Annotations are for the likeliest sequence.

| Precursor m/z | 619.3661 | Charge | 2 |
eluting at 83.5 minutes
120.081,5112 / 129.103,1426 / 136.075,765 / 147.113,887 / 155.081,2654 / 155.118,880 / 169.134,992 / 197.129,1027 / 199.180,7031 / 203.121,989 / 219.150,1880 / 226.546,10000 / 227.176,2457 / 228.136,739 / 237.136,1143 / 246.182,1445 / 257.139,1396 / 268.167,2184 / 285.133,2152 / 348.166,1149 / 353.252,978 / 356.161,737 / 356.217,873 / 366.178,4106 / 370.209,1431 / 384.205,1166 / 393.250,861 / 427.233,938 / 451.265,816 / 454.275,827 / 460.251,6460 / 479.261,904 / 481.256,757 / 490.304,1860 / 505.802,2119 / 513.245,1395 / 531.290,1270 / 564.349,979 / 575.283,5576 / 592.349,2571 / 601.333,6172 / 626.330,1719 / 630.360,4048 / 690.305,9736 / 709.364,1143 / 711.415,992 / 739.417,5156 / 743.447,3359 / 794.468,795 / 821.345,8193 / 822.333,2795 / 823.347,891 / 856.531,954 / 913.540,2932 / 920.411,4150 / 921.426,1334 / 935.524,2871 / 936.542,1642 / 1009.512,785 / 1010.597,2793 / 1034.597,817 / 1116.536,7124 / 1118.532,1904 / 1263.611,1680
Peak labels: 531.290 [y4], 630.360 [y5 +V], 743.447 [y6 +I], 856.531 [y7 +L], 913.540 [y8 +G], 1010.597 [y9 +P], 505.802 [y9 2+], 228.136 [b3 +GGL]
Assignment: GGLPGLIVENLR, 90%
Mods: none
Theoretical neutral mass: 1236.7190 Da
Bond coverage: 6 of 11
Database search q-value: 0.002
Protein match: Diguanylate cyclase (CBS1_02115, A0ABX5QQ98)
Location: 407-418
Protein's organism: Fervidobacterium changbaicum
Precursor neutral mass: 1236.718 Da
Termini: one end was not made by the enzyme
Order not shown by the fragments: G1-L3, E9-R12

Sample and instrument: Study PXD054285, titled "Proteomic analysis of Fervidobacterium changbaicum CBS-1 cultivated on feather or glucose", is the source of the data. The origin of the sample is Fervidobacterium changbaicum. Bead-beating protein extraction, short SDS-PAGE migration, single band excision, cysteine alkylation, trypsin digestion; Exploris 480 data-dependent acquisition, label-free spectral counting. Sample details: strain: CBS-1; genome: CP026721. Enzyme: trypsin. Measurements were performed with Orbitrap Exploris 480 as the instrument.